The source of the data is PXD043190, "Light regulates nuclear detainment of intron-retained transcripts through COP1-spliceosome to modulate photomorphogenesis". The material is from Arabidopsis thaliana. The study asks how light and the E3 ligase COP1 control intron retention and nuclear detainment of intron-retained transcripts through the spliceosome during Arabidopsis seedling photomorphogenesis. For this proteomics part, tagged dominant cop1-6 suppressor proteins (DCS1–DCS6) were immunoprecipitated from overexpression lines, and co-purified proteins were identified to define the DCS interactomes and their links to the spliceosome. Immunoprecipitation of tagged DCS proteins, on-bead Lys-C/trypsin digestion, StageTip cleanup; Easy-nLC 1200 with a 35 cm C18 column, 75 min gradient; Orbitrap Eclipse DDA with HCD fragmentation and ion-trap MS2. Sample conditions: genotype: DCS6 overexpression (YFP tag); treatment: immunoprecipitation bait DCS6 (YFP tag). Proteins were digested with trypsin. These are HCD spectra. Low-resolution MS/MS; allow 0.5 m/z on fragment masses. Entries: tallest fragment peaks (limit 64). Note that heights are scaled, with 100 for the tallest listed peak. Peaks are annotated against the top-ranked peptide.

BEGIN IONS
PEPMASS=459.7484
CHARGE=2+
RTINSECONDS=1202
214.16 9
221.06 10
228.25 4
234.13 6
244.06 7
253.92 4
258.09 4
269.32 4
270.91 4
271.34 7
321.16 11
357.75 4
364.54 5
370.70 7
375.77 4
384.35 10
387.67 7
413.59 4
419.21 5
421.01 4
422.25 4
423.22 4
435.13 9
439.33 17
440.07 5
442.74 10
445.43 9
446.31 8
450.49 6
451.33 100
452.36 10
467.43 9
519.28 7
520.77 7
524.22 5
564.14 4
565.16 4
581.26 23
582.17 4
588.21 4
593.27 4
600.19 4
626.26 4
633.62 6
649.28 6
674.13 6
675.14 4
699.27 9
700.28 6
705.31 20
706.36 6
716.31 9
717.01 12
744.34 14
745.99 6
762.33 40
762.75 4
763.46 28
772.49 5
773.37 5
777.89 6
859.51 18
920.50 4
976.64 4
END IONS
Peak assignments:
y(8): 762.33
b(7): 581.26
y(7): 705.31
a(5): 439.33
b(8): 744.34
y(2)-NH3: 321.16
a(8): 716.31
y(4)-NH3: 435.13
b(2): 214.16
b(5): 467.43
b(3): 271.34
y(7) iso1: 706.36
b(6): 524.22
b(7) iso1: 582.17
Peptide: RGGPVGGYR
Posterior probability: 99%
Modifications: none
Formula: C39H63N15O11
Precursor error: -1.0 ppm
Bonds covered: 7 of 8
Neutral mass: 917.482 Da
Residues the ladder does not order: P4-V5